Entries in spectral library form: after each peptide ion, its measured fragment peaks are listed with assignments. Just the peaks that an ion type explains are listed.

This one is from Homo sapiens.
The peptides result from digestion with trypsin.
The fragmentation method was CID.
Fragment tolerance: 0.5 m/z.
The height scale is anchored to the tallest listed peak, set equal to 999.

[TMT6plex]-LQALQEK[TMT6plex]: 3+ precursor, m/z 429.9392
317.34 493 (y3++) | 328.40 999 (b4++) | 343.22 51 (b1) | 373.72 47 (y4++) | 376.25 756 (y1) | 377.30 146 (y1 M+1) |
392.48 441 (b5++) | 400.26 98 (y5-H2O++) | 423.92 147 (parent-H2O+++) | 447.91 98 (b6-H2O++) | 456.94 586 (b6++) | 471.30 55 (b2) |
505.30 676 (y2) | 506.28 130 (y2 M+1) | 542.26 553 (b3) | 543.30 169 (b3 M+1) | 616.29 118 (y3-NH3) | 633.35 336 (y3) |
634.27 114 (y3 M+1) | 655.38 332 (b4) | 656.33 130 (b4 M+1) | 799.41 96 (y5-H2O) | 800.32 36 (y5-H2O M+1)
Est. probability: 0.90
Other contenders: [TMT6plex]-QIALQEK[TMT6plex] (0.05)

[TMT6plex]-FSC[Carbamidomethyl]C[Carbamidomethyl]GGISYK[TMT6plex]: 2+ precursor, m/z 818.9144
349.25 171 (a1) | 376.24 463 (y1) | 464.22 217 (b2) | 539.35 458 (y2) | 596.25 120 (a3) | 624.25 193 (b3) |
626.51 999 (y3) | 756.24 168 (a4) | 784.22 233 (b4) | 785.19 77 (b4 M+1) | 796.48 442 (y5) | 810.13 917 (parent-H2O++) |
853.50 471 (y6) | 854.57 130 (y6 M+1) | 898.34 415 (b6) | 899.32 179 (b6 M+1) | 1011.45 617 (b7) | 1012.48 177 (b7 M+1) |
1013.49 372 (y7) | 1014.55 128 (y7 M+1) | 1080.42 89 (b8-H2O) | 1098.48 430 (b8) | 1099.54 113 (b8 M+1) | 1243.59 192 (b9-H2O or y9-NH3) |
1260.60 805 (y9) | 1261.74 728 (y9 M+1)
Est. probability: 0.99

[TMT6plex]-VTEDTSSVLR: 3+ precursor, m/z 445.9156
175.13 34 (y1) | 281.44 130 (y5++) | 288.25 190 (y2) | 331.93 94 (y6++) | 387.30 180 (y3) | 388.45 516 (b5++) |
422.96 732 (b6-H2O++) | 431.94 146 (b6++) | 440.07 999 (parent-H2O+++) | 457.36 89 (y4-NH3) | 474.30 486 (y4) | 559.35 92 (b3) |
561.29 301 (y5) | 562.31 90 (y5 M+1) | 581.48 70 (b9++) | 674.27 152 (b4) | 675.30 49 (b4 M+1)
Est. probability: 0.99